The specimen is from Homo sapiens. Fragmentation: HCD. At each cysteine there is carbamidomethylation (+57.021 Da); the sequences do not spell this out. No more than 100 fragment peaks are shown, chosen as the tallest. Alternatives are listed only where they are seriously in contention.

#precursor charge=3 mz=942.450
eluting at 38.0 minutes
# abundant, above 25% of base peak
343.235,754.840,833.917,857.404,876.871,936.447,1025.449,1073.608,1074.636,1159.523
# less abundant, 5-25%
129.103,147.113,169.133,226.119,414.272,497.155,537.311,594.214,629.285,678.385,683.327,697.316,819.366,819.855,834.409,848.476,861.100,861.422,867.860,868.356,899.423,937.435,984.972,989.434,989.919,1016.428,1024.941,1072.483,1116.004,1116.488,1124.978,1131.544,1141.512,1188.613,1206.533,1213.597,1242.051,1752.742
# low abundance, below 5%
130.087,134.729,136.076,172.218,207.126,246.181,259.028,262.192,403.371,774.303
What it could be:
1) EDRVELDSQSPHDEDPQAVTYAPVK, 0.99
PTMs: none
Molecular formula: C120H185N33O46
Calculated monoisotopic mass: 2824.3151 Da
Matched intensity: 80%
Bonds covered: 15 of 24
Source protein: Leukocyte immunoglobulin-like receptor subfamily B member 3 (LILRB3, O75022)
Location: 523-547
Measured neutral mass: 2824.328 Da
Stretches of unproven order: E1-E5, L6-D7, S8-Q9, P11-H12, P16-Q17, T20-Y21
Marked peaks:
* 147.113 = y1
* 246.181 = y2
* 343.235 = y3
* 414.272 = y4
* 678.385 = y6
* 848.476 = y8
* 1073.608 = y10
* 537.311 = y10 2+
* 1188.613 = y11
* 833.917 = y15 2+
* 984.972 = y18 2+
* 629.285 = b5
* 857.404 = b7
* 1072.483 = b9
* 1159.523 = b10
* 697.316 = b12 2+
* 754.840 = b13 2+
* 819.366 = b14 2+
* 1752.742 = b15
* 876.871 = b15 2+
* 989.434 = b17 2+
* 1024.941 = b18 2+
* 1206.533 = b21 2+
* 1242.051 = b22 2+
* 129.103 = y1-H2O
* 130.087 = y1-NH3
* 1141.512 = b10-H2O
* 867.860 = b15-H2O 2+
* 868.356 = b15-NH3 2+
* 1016.428 = b18-NH3 2+
* 1116.004 = b20-H2O 2+
* 1116.488 = b20-NH3 2+
* 936.447 = precursor-H2O 3+
* 226.119 = int. PQ
* 594.214 = int. PHDED
* 136.076 = Y immonium